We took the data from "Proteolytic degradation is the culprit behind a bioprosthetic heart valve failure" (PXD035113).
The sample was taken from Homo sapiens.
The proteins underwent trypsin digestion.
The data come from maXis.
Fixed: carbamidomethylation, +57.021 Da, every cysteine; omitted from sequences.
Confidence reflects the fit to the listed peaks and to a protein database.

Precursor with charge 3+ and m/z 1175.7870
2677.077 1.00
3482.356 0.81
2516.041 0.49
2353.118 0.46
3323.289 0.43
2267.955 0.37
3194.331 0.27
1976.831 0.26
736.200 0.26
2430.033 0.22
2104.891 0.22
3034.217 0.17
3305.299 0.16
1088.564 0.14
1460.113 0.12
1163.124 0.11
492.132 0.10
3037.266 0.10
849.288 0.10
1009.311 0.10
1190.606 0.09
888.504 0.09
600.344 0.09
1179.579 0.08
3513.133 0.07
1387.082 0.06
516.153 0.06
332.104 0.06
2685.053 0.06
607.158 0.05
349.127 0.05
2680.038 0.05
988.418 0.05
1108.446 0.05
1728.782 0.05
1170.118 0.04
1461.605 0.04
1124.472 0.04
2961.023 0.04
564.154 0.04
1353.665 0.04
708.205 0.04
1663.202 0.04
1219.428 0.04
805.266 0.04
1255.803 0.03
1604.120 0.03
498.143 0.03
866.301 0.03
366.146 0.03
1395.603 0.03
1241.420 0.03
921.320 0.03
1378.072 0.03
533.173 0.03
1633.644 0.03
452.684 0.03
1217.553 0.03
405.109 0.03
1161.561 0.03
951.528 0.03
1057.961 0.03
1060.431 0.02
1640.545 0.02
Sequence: [Carbamyl]-CQCDELCSYYQSCCTDYTAECKPQVTR
Confidence in the match: long shot
Precursor neutral mass: 3524.339 Da
Matched peaks:
ion	m/z
b2	332.104
int(CDE)	405.109
b3	492.132
y5	600.344
b4	607.158
a5	708.205
b5	736.200
b6	849.288
y16++	988.418
b7	1009.311
y9	1088.564
precursor-NH3+++	1170.118
b9-H2O	1241.420
y22-NH3++	1387.082
y22++	1395.603
y23++	1460.113
y14	1728.782
y19	2430.033
y21	2677.077
y24	3034.217
y26-NH3	3305.299